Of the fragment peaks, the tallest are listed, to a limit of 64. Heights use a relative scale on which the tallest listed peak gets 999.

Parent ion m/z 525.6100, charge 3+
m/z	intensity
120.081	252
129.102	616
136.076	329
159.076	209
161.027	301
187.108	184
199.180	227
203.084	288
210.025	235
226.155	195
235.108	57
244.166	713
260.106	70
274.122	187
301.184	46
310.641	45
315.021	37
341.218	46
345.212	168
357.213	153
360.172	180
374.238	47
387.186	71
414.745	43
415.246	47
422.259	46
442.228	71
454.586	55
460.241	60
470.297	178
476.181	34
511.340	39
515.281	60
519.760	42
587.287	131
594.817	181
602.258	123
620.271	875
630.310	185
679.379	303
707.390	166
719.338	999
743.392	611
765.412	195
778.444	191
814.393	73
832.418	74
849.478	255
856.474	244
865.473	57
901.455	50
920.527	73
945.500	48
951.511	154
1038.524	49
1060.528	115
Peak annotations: y2 at 244.166, y3 at 345.212, y4 at 460.241, y5 at 620.271, y5²⁺ at 310.641, y6 at 719.338, y6²⁺ at 360.172, y7 at 832.418, y8 at 945.500, y9 at 1060.528, y10²⁺ at 594.817, b2 at 159.076, b4 at 387.186, b5 at 515.281, b6 at 630.310, b7 at 743.392, b8 at 856.474, y1-H2O at 129.102, y2-H2O at 226.155, y4-H2O at 442.228, y5-H2O at 602.258, VC(cam) internal at 260.106, DIK internal at 357.213, IKDL internal at 470.297, VC(cam)DT internal at 476.181
Top hit: ASDIKDLIVC(cam)DTPK
Confidence: confident
Competing matches: n/a
Formula: C67H115N17O24S; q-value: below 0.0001; Protein: Protein LSM14 homolog car-1 (car-1, Q9XW17); Location: 69-82; Species: Caenorhabditis elegans; Residues whose order the peaks leave open: A1-S2, D3-I4, P13-K14

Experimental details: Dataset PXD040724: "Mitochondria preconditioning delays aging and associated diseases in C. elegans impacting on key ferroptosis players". Source organism: Caenorhabditis elegans. Sample conditions: material: whole worms; extract: tryptic digest of worm lysate. Proteolytic enzyme: trypsin. Measured on Q Exactive.